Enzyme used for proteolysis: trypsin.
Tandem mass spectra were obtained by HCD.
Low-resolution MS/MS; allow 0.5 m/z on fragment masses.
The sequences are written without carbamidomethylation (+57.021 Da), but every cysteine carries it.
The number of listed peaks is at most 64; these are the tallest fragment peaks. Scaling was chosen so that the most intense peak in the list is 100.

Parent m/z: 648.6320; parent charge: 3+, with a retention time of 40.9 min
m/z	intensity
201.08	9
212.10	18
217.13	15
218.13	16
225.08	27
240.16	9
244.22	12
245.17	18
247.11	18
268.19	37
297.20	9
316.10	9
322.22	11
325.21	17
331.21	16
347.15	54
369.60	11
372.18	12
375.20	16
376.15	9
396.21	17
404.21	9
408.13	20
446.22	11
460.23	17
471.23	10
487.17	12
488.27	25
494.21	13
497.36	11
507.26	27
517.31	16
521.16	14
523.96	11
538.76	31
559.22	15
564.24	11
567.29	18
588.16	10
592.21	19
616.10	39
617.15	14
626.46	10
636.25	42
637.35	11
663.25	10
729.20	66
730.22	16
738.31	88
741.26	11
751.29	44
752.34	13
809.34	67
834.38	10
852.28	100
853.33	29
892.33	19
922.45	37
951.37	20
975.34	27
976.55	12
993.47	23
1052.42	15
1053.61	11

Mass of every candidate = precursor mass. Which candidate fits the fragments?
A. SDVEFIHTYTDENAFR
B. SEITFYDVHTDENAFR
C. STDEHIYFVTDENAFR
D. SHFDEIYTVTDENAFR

D. Matches among the b and y ions: 7 for A, 8 for B, 9 for C and 18 for D.

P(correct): 99%
Fragment assignments: b2 = 225.08, b4²⁺ = 244.22, y2 = 322.22, b3 = 372.18, y3-H2O = 375.20, b4 = 487.17, b8-H2O²⁺ = 488.27, b8²⁺ = 497.36, y4 = 507.26, a5 or b10-H2O²⁺ = 588.16, b5 = 616.10, b5+i = 617.15, y5 = 636.25, y5+i = 637.35, b6 or y12²⁺ = 729.20, y6 = 751.29, y6+i = 752.34, y7 = 852.28, y7+i = 853.33, b7 = 892.33, y8 = 951.37, b8-H2O = 975.34, b8 = 993.47, y9 = 1052.42, y9+i = 1053.61